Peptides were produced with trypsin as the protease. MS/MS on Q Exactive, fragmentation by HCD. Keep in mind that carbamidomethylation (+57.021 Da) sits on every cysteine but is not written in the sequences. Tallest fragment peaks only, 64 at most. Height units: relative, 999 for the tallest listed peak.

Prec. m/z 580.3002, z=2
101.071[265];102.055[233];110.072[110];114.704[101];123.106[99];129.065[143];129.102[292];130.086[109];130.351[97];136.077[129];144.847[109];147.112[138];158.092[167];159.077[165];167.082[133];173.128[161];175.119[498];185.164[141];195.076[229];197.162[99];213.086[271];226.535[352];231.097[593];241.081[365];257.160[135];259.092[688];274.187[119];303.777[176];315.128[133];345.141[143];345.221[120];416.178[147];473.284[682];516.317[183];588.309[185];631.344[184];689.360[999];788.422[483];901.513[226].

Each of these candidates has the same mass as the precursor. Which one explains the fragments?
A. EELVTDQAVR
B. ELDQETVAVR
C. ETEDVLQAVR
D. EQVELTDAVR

Choose A, EELVTDQAVR. Count of matched b and y ions: 9 for A, 3 for B, 5 for C and 3 for D.

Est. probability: 99%
Peak identities: 101.071 immonium Q, 102.055 a1, 158.092 y1-NH3, 175.119 y1, 231.097 a2, 241.081 b2-H2O, 257.160 y2-NH3, 259.092 b2, 274.187 y2, 315.128 DQA internal, 345.141 TDQ internal, 345.221 y3, 416.178 TDQA internal, 473.284 y4, 588.309 y5, 689.360 y6, 788.422 y7, 901.513 y8